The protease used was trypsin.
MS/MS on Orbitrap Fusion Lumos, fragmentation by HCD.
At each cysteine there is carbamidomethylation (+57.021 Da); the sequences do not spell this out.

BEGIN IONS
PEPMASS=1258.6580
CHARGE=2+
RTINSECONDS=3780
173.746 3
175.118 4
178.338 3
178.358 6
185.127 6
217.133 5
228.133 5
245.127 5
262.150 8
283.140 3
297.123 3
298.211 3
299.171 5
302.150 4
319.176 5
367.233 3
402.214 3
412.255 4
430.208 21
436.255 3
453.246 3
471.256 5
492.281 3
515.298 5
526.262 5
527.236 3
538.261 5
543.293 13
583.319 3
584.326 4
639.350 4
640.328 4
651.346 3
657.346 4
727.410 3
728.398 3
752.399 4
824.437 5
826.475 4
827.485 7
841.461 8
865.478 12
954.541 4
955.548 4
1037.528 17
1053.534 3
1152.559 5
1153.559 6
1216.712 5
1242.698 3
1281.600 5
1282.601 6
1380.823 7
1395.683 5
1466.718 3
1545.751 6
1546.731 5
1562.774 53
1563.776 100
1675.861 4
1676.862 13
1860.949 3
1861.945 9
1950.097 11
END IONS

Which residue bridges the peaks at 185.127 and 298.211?
Subtraction gives 113.084, which matches the residue mass of leucine or isoleucine (L/I) (113.084).

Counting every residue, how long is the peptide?
23 residues in total.

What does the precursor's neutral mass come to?
Using (m/z − 1.00728) × 2, the mass is 2515.301 Da.

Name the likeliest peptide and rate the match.
1) LALNPFGQIPALEDGDLTLFESR 99%

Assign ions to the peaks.
- 175.118: y1
- 185.127: b2
- 245.127: y2-NH3
- 262.150: y2
- 298.211: b3
- 299.171: internal-ALN
- 302.150: internal-PFG
- 412.255: b4
- 430.208: internal-PFGQ
- 492.281: b5-NH3
- 538.261: y4
- 543.293: internal-PFGQI
- 639.350: b6-NH3
- 651.346: y5
- 752.399: y6
- 824.437: b8-NH3
- 841.461: b8
- 865.478: y7
- 954.541: b9
- 955.548: b9 isotope
- 1037.528: y9
- 1152.559: y10
- 1153.559: y10 isotope
- 1281.600: y11
- 1282.601: y11 isotope
- 1545.751: y14-NH3
- 1562.774: y14
- 1675.861: y15
- 1860.949: y17

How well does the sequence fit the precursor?
Taking 1258.6552 as the calculated m/z, the error equals +2.2 ppm.